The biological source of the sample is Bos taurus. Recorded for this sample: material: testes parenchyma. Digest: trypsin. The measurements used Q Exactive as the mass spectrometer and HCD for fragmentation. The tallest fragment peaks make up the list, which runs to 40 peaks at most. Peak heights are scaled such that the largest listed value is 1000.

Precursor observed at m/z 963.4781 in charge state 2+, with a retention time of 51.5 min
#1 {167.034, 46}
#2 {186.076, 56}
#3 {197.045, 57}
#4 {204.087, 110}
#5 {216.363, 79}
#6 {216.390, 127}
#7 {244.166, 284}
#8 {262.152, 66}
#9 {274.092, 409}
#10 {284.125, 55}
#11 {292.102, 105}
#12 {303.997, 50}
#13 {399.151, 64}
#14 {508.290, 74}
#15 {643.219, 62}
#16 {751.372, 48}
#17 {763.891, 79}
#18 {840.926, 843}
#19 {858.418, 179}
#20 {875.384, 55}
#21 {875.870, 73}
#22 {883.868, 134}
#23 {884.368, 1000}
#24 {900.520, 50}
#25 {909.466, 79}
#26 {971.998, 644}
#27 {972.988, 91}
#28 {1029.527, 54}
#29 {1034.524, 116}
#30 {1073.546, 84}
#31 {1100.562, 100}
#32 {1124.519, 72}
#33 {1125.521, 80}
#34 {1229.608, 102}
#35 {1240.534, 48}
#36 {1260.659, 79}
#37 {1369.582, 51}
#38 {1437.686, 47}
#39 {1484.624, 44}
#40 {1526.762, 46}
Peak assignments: 244.166 = y2; 1029.527 = y9; 1100.562 = y10; 1229.608 = y11; 1526.762 = y14; 763.891 = y14++; 840.926 = y16++
Proposed peptides:
#1 SASPGPSLEASQQELAEPK - very likely, 90%
PTMs: none; Molecular formula: C81H132N22O32; Error: +2.0 ppm; Share of listed intensity explained: 26%; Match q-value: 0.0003; Species: Bos taurus; Observed mass: 1924.942 Da; Stretches of unproven order: S1-S3, P4-G5, P6-L8, S11-E17, P18-K19